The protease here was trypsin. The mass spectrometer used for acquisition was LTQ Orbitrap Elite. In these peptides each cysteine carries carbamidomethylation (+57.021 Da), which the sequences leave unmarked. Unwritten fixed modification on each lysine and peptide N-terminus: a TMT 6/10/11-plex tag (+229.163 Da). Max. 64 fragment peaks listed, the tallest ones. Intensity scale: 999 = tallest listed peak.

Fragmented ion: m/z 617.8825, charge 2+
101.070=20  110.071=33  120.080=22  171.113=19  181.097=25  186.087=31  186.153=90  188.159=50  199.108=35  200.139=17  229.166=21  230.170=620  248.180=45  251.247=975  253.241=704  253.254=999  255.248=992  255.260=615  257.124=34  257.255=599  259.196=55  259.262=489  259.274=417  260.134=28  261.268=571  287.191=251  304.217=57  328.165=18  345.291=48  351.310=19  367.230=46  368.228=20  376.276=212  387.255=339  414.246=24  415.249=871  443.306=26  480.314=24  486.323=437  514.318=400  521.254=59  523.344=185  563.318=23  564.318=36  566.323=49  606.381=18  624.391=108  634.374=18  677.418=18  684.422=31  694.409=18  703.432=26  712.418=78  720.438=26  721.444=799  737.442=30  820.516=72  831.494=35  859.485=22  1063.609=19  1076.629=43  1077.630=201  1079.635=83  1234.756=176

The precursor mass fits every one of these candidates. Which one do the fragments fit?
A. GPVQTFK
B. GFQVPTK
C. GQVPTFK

Selected: C, GQVPTFK. b and y ions with a match: 6 for A, 3 for B and 10 for C.

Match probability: 99%
Peaks accounted for: 101.070 is immonium Q, 120.080 is immonium F, 230.170 is tag ion, 259.196 is a1, 287.191 is b1, 376.276 is y1, 387.255 is a2, 415.249 is b2, 486.323 is a3, 514.318 is b3, 523.344 is y2, 606.381 is y3-H2O, 624.391 is y3, 684.422 is a5, 694.409 is b5-H2O, 703.432 is y4-H2O, 712.418 is b5, 721.444 is y4, 820.516 is y5, 831.494 is a6, 859.485 is b6, 1234.756 is p